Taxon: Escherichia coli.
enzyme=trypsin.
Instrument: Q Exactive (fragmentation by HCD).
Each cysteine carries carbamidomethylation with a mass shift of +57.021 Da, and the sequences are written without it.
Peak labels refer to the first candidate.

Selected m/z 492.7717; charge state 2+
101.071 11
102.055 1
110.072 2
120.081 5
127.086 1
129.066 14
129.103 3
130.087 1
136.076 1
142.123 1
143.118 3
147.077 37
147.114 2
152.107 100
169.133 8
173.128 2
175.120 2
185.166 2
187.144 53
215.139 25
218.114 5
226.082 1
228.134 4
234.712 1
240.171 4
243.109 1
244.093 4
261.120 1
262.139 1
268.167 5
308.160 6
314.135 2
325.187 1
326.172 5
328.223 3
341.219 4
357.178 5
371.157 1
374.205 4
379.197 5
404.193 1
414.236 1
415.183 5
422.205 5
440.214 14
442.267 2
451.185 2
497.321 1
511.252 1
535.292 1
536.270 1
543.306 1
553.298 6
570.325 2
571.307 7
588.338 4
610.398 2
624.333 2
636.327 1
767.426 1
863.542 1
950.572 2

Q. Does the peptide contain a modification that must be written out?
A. Yes. Modification(s): crotonylation on K6.

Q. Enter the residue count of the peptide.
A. 9 residues.

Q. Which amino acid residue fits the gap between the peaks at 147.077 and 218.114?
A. Delta = 71.037; match: alanine (A) (residue mass 71.037).

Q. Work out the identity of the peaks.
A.
  147.077 y2
  218.114 y3
  414.236 y4
  215.139 b2
  328.223 b3
  442.267 b4
  571.307 b5
  767.426 b6
  129.066 y2-18
  553.298 b5-18
  187.144 a2
  325.187 internal K[Crotonyl]AG
  341.219 internal LLN
  357.178 internal LNE
  422.205 internal NEK[Crotonyl]-18
  440.214 internal NEK[Crotonyl]
  511.252 internal NEK[Crotonyl]A
  102.055 imm. E

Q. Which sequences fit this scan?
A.
#1 TLLNEK[Crotonyl]AGA (99%)

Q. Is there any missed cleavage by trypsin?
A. Missed cleavages: none.